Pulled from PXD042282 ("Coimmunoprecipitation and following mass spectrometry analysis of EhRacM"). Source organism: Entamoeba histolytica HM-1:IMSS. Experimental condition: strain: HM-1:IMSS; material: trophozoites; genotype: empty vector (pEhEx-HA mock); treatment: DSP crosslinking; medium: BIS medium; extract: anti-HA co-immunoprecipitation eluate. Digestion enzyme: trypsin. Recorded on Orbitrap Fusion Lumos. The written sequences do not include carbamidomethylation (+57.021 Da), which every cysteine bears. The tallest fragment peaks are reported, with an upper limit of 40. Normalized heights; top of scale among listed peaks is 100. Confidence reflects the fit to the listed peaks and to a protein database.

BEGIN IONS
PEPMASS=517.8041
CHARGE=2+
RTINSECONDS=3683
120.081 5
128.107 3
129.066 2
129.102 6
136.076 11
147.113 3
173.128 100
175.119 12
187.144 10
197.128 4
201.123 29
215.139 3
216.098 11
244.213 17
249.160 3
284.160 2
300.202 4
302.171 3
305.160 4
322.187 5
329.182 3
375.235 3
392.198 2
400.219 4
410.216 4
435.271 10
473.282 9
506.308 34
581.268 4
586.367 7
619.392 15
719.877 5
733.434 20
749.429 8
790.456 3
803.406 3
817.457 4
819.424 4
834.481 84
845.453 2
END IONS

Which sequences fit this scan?
TVTNIAIFR (99%)

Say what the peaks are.
F immonium 120.081, a2 173.128, y1 175.119, b2 201.123, int. TN 216.098, b3-H2O 284.160, b3 302.171, y2-NH3 305.160, y2 322.187, int. TNI 329.182, int. TNIA 400.219, y3 435.271, y4 506.308, y5 619.392, y6 733.434, y7-NH3 817.457, y7 834.481

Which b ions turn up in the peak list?
b2 and b3.

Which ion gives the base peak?
mz=173.128; ion=a2; description=the first 2 residues (TV), charge 1+, minus CO

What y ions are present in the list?
y1, y2, y3, y4, y5, y6 and y7.